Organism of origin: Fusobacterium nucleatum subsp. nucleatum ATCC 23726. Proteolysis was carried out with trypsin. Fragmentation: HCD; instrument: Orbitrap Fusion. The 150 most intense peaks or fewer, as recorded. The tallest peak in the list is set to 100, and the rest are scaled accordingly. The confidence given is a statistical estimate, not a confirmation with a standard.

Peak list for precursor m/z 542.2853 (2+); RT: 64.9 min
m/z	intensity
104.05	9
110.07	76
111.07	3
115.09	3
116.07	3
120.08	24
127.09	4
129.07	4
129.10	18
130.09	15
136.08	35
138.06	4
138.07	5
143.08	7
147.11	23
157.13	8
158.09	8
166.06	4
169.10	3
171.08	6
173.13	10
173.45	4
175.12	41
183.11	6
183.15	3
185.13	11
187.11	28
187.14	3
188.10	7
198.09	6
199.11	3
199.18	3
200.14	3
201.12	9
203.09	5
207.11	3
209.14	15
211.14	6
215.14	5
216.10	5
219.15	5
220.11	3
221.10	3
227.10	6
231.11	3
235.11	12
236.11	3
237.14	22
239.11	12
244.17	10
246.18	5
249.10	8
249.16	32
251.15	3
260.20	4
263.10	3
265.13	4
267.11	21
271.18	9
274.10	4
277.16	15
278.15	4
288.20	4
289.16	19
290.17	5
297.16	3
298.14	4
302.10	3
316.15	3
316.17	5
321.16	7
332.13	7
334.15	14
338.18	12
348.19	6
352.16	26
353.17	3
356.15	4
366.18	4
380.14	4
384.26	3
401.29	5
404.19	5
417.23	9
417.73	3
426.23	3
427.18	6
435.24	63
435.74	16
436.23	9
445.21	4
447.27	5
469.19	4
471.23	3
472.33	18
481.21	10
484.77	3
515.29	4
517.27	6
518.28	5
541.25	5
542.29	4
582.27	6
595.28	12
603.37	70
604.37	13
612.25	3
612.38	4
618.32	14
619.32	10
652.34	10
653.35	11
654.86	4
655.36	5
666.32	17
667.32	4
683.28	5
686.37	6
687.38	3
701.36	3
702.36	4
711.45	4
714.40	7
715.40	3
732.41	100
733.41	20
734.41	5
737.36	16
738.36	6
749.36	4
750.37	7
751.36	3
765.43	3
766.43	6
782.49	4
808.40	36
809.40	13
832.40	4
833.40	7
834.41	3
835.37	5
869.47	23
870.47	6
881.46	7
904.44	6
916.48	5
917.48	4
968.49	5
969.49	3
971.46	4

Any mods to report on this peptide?
No.

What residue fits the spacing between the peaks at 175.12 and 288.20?
The gap equals 113.08 and corresponds to leucine or isoleucine (L/I), which has a residue mass of 113.08.

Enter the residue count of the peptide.
Its length is 9 residues.

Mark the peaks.
175.12 = y1; 288.20 = y2; 401.29 = y3; 472.33 = y4; 603.37 = y5; 732.41 = y6; 869.47 = y7; 435.24 = y7++; 484.77 = y8++; 352.16 = b3; 481.21 = b4; 612.25 = b5; 683.28 = b6; 158.09 = y1-NH3; 271.18 = y2-NH3; 384.26 = y3-NH3; 714.40 = y6-H2O; 426.23 = y7-H2O++; 334.15 = b3-H2O; 187.11 = a2; 542.29 = prec++; 203.09 = internal MA; 209.14 = internal VH-CO; 237.14 = internal VH; 239.11 = internal HE-CO; 249.10 = internal HE-H2O; 267.11 = internal HE; 316.17 = internal MAL; 332.13 = internal EMA; 366.18 = internal VHE; 445.21 = internal EMAL; 469.19 = internal HEMA; 104.05 = imm(M); 110.07 = imm(H); 111.07 = imm(H) iso1; 353.17 = b3 iso1; 435.74 = y7++ iso1; 604.37 = y5 iso1; 733.41 = y6 iso1; 734.41 = y6 iso2; 870.47 = y7 iso1

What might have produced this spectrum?
DVHEMALIR
How sure: secure, 99%
Lower-ranked matches: n/a
Further peaks fit a co-eluting peptide: IAM(ox)MTLDGGR [z=2] - 185.13 = b2; 289.16 = y3; 404.19 = y4; 517.27 = y5; 618.32 = y6; 749.36 = y7